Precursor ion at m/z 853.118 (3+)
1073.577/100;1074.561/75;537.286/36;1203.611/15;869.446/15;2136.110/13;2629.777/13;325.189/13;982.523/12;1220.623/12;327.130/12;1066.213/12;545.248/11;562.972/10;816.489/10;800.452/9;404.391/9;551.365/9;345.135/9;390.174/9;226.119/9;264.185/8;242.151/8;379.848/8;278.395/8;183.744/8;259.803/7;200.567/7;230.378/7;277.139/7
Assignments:
226.119 → int. PQ
325.189 → int. PQV
537.286 → y9++
545.248 → b5
816.489 → y7
869.446 → b8
982.523 → b9
1073.577 → y9
1203.611 → y10-NH3
1220.623 → y10
Best match: LSQESPQVLLNQFPC[+57.0215]ENLLTVK, 0.90
Modified residues: carbamidomethylation on C15; Elemental formula: C113H185N29O36S; Matched intensity: 48%; Bonds covered: 6 of 21; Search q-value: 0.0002; Source protein: Tubulin--tyrosine ligase-like protein 12 (Ttll12, Q3UDE2); Protein positions: 342-363; Neutral mass: 2556.332 Da; Order not fixed by the main ion series: L1-S5, P6-V8, L10-Q12, P14-C15, E16-K22

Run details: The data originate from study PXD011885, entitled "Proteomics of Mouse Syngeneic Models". Species: Mus musculus. Recorded for this sample: strain: LLCsr; tumor type: lung cancer; extract: membrane-enriched fraction. Cleavage enzyme: trypsin. MS instrument: Q Exactive | fragmentation: HCD.